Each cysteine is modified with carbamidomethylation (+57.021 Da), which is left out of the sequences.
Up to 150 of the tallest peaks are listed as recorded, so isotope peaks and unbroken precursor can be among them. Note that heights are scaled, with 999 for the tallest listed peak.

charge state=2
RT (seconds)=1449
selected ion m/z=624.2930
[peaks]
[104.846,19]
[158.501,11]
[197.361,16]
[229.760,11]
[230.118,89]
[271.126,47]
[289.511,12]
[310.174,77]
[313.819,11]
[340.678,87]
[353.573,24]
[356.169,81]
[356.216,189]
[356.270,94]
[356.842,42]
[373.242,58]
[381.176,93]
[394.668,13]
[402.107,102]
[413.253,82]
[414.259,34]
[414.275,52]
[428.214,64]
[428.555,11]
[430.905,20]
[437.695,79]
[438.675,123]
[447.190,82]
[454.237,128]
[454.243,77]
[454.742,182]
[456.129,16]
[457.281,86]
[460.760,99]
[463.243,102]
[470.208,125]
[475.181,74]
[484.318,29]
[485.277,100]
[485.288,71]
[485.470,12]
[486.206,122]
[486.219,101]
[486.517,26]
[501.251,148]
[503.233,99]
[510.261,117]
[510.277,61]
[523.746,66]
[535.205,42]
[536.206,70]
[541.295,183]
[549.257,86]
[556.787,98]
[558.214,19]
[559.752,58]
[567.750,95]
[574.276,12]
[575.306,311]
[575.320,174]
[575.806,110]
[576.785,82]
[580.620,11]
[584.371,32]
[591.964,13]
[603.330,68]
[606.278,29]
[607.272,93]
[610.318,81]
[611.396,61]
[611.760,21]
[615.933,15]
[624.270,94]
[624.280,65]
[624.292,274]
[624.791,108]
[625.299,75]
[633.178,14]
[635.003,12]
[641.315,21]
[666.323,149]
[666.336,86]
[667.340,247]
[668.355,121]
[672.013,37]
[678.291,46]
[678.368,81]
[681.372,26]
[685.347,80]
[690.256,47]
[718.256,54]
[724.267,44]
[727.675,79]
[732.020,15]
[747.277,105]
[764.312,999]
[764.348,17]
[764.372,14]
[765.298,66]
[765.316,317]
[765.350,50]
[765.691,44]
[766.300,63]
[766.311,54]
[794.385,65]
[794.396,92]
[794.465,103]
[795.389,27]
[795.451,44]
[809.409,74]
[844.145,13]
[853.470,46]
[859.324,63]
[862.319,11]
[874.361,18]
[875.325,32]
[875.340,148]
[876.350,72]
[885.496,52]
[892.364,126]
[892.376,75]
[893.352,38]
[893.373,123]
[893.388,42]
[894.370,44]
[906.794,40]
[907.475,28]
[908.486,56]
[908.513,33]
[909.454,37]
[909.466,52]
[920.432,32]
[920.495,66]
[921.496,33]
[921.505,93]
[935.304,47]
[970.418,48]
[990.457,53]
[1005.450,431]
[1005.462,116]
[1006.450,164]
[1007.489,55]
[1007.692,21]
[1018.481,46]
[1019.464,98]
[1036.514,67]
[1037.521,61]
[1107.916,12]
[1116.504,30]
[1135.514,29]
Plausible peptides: {"LELQGPRGS[+79.9663]PN": "secure, 99%"}
Modifications: phosphorylation on S9; Formula: C49H83N16O20P; Monoisotopic mass: 1246.5707 Da; Mass error: +0.6 ppm; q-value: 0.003; Source protein: Nucleolin (NCL, P19338); Residues: 555-565; Precursor neutral mass: 1246.571 Da
Interpreted peaks:
764.312  y7
1005.450  y9
575.306  precursor-H3PO4++
624.292  precursor++
356.216  b3
541.295  b5
1006.450  y9 13C
875.340  y8-NH3
892.364  y8
893.373  y8 13C
575.806  precursor-H3PO4++ 13C
624.791  precursor++ 13C
747.277  y7-NH3
794.465  b7
503.233  y9++
460.760  b9-H3PO4++
567.750  y10++
794.396  y8-H3PO4
230.118  y2
666.336  y7-H3PO4
549.257  b10-H2O++
454.243  y9-H3PO4++
876.350  y8-NH3 13C
1036.514  y10-H3PO4
920.495  b9-H3PO4
428.214  internal-ELQG
1037.521  y10-H3PO4 13C
690.256  y6-NH3
1018.481  b9
894.370  y8 13C2
921.496  b9-H3PO4 13C
1116.504  y10-H2O
907.475  y9-H3PO4
874.361  y8-H2O

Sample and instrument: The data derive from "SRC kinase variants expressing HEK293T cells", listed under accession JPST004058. Sample from Homo sapiens. The sample: strain: HEK293T; material: cell lysate; extract: TiO2 phosphopeptide enrichment. Protease used: trypsin.